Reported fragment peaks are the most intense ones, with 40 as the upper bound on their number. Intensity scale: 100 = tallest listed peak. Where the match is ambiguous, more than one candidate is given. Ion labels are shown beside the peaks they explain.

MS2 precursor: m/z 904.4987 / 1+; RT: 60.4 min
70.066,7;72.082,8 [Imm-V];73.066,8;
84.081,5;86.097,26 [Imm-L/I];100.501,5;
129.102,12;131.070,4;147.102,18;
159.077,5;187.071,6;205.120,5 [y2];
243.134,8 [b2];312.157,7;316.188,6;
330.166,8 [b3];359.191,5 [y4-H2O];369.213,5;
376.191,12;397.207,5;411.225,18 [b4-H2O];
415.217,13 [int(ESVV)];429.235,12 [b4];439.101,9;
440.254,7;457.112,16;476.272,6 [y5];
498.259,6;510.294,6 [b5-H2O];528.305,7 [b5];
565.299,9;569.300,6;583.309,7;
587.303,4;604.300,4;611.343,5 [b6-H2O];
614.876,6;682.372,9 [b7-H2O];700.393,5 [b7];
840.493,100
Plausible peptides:
1. IESVVTASV	99%
Mods: none
Formula: C39H69N9O15
Precursor error: +0.1 ppm
Intensity explained: 34%
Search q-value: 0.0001
From protein: Trafficking protein particle complex subunit 6A (TRAPPC6A, O75865)
Position in protein: 136-144
Taxon: Homo sapiens

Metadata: The biological source of the sample is Homo sapiens. The sample: strain: HMy2.C1R transfected with HLA-B*40:02; material: B lymphoblastoid cells; extract: HLA class I-bound peptides (W6/32 immunoaffinity, acid elution). Take into account that no protease digestion was applied to these peptides. The spectra come from Q Exactive, and fragmentation was by HCD.